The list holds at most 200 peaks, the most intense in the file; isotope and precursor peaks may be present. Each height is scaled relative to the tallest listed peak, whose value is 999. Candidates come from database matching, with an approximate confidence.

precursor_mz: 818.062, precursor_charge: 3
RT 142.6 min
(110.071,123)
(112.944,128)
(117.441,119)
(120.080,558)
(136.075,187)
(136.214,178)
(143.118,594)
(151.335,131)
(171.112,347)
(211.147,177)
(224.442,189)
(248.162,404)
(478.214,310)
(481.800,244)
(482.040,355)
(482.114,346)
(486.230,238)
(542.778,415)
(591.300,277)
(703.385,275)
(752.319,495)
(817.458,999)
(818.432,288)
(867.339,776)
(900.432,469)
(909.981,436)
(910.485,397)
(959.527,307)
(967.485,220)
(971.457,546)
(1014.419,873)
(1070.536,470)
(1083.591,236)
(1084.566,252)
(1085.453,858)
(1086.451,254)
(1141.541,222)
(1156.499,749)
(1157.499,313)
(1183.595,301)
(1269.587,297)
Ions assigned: 248.162 y2 | 478.214 y4 | 591.300 y5 | 752.319 y6 | 867.339 y7 | 1014.419 y8 | 1085.453 y9 | 1156.499 y10 | 1269.587 y11 | 1141.541 y20²⁺ | 171.112 b2 | 971.457 b9 | 486.230 b9²⁺ | 1070.536 b10 | 1183.595 b11 | 143.118 a2 | 110.071 imm(H) | 120.080 imm(F) | 136.075 imm(Y) | 1086.451 y9 M+1 | 1157.499 y10 M+1
ID: VAN[Deamidated]GQYSHLVLLAAFDC[Carboxymethyl]IDDTK (0.90)
Mods: deamidation on N3 and carboxymethylation on C17; Molecular formula: C108H166N26O37S; Calculated monoisotopic mass: 2451.1628 Da; Bonds covered: 12 of 21; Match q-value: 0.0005; Protein match: Pumilio homolog 3 (PUM3, Q15397); Organism: Homo sapiens; Observed mass: 2451.164 Da

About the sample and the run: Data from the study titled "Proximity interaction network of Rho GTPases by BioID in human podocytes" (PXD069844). Organism: Homo sapiens. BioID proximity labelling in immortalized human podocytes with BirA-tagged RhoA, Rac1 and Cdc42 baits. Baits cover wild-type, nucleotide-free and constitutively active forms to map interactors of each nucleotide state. Conditions of this sample: material: immortalized podocytes, streptavidin pulldown. Cleavage enzyme: trypsin. Run on Orbitrap Fusion.